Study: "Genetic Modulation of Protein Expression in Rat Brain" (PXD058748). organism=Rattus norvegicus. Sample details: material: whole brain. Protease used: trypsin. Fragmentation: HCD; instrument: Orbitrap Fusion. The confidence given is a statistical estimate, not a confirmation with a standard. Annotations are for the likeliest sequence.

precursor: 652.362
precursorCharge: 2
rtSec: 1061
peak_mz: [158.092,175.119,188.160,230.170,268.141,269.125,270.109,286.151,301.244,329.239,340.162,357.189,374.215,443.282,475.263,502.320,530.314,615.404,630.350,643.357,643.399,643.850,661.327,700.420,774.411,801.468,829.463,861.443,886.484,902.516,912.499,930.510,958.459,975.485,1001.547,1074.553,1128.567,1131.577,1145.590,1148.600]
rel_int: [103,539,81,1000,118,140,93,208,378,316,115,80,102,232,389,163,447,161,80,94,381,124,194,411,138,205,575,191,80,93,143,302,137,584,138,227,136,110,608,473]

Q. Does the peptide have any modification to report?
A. Yes, the peptide carries a TMT 6/10/11-plex tag on the N-terminus.

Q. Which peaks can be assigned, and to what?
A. y1-NH3 (158.09), y1 (175.12), whole tag (230.17), y2-NH3 (286.15), a1 (301.24), b1 (329.24), y3-NH3 (357.19), y3 (374.22), b2 (443.28), y4 (475.26), a3 (502.32), b3 (530.31), a4 (615.40), precursor-H2O^2 (643.36), b4 (643.40), precursor-NH3^2 (643.85), y6 (661.33), b5 (700.42), y7 (774.41), a6 (801.47), b6 (829.46), y8 (861.44), a7 (902.52), b7-H2O (912.50), b7 (930.51), y9-NH3 (958.46), y9 (975.49), b8 (1001.55)

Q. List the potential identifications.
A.
* [TMT6plex]-VNSLGETAQR (99%)

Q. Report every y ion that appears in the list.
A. y1, y3, y4, y6, y7, y8 and y9.

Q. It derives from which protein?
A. Spectrin alpha chain, non-erythrocytic 1 (Sptan1, P16086), residues 1289 to 1298; it is shared, with other genes numbering 2.

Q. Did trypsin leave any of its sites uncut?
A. Zero missed sites.